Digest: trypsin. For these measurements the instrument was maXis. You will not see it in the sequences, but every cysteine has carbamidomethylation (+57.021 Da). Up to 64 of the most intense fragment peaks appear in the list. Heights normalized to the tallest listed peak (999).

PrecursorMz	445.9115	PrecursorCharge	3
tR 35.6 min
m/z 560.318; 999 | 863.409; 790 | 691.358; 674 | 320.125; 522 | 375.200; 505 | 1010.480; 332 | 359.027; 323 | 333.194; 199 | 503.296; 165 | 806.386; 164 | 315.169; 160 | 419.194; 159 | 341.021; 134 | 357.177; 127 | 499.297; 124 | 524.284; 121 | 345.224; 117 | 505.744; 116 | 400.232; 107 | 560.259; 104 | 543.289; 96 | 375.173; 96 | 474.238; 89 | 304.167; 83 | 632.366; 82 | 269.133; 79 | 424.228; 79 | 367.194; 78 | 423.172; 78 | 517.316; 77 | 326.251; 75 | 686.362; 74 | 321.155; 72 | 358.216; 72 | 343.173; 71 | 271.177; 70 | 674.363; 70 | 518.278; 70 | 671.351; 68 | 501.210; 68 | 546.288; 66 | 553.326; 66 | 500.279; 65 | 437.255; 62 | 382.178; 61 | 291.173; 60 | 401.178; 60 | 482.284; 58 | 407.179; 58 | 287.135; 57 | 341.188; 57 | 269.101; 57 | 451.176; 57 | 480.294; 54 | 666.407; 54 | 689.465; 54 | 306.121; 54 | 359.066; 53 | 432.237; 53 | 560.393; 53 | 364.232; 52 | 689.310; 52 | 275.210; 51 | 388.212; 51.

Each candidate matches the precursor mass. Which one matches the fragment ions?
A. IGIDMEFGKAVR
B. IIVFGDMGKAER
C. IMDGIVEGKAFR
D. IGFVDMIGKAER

Candidate B: IIVFGDMGKAER. Matched b and y fragment ions: 3 for A, 9 for B, 1 for C and 4 for D.

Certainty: confident
Labelled peaks:
287.135 → y2-NH3
304.167 → y2
320.125 → int. FGD
326.251 → b3
375.200 → y3
419.194 → int. VFGD
503.296 → y4
505.744 → y9^2+
543.289 → y5-NH3
560.318 → y5
691.358 → y6
806.386 → y7
863.409 → y8
1010.480 → y9